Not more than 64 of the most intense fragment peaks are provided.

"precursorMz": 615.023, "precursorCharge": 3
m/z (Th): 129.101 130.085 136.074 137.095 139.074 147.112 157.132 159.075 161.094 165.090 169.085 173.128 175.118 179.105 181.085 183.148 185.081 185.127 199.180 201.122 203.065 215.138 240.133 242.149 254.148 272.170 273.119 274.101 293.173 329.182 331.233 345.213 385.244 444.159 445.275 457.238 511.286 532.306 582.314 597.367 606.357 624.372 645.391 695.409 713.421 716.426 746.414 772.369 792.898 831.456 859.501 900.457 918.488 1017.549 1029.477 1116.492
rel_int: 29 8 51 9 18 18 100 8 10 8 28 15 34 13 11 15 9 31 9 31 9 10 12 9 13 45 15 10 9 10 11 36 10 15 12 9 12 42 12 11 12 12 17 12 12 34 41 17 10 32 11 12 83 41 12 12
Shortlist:
- AIGSLASLLVSDALSNALK | 99%
PTMs: none; Matched intensity: 53%; Cleavages seen: 13 of 18; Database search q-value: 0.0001; Protein: A kinase anchor protein 11 (Akap11, E9Q777); Residues: 606-624; Measured neutral mass: 1842.047 Da
Ions assigned: 157.132 = a2; 918.488 = y9; 532.306 = y5; 1017.549 = y10; 716.426 = y7; 831.456 = y8; 201.122 = internal-SL; 185.127 = b2; 129.101 = y1-H2O; 147.112 = y1; 645.391 = y6; 173.128 = internal-SL-CO; 273.119 = internal-SNA; 445.275 = y4; 713.421 = b8; 695.409 = b8-H2O; 331.233 = y3; 274.101 = internal-SDA; 385.244 = internal-LASL; 329.182 = b4; 203.065 = internal-SD; 242.149 = b3; 130.085 = y1-NH3; 159.075 = internal-AS

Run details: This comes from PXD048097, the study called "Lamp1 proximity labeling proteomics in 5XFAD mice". Sample source (organism): Mus musculus. Recorded for this sample: treatment: proximity labeling with Lamp1 bait. Proteolytic enzyme: trypsin. The fragmentation method was HCD, and the measurements were made on Q Exactive.